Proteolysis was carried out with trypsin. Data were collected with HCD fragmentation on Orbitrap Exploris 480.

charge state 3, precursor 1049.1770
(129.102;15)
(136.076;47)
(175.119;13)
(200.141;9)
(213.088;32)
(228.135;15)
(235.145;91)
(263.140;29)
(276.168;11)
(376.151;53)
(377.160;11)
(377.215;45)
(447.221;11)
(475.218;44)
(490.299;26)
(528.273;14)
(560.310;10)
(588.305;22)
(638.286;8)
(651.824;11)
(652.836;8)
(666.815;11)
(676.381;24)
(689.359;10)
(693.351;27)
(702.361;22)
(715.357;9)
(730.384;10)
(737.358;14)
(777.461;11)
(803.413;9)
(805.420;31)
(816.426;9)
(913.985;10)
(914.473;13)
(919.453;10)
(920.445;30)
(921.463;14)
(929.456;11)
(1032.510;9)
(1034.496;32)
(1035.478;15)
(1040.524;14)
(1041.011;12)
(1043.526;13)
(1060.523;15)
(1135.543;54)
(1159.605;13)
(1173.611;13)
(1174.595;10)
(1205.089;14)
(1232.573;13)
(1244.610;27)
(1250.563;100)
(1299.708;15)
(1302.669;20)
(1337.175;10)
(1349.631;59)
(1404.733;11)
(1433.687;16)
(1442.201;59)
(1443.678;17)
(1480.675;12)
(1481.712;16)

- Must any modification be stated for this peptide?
  Modifications to report: none.

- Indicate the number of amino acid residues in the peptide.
  Residue count: 26.

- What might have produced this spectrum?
  - YVPDYVLTNKELETMVDTNDEWITTR 99%

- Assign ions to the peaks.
  immonium Y (136.076) | y_1 (175.119) | int(PD) (213.088) | a_2 (235.145) | b_2 (263.140) | y_2 (276.168) | int(PDY) (376.151) | y_3 (377.215) | b_4 (475.218) | y_4 (490.299) | b_10-H2O^2 (588.305) | b_5 (638.286) | b_11-H2O^2 (652.836) | y_11-NH3^2 (666.815) | y_5 (676.381) | b_6 (737.358) | y_6 (805.420) | y_7 (920.445) | y_8 (1034.496) | y_17^2 (1041.011) | y_9 (1135.543) | y_20^2 (1205.089) | y_10-H2O (1232.573) | y_10 (1250.563) | y_11 (1349.631) | y_24-NH3^2 (1433.687) | y_24^2 (1442.201) | y_12 (1480.675)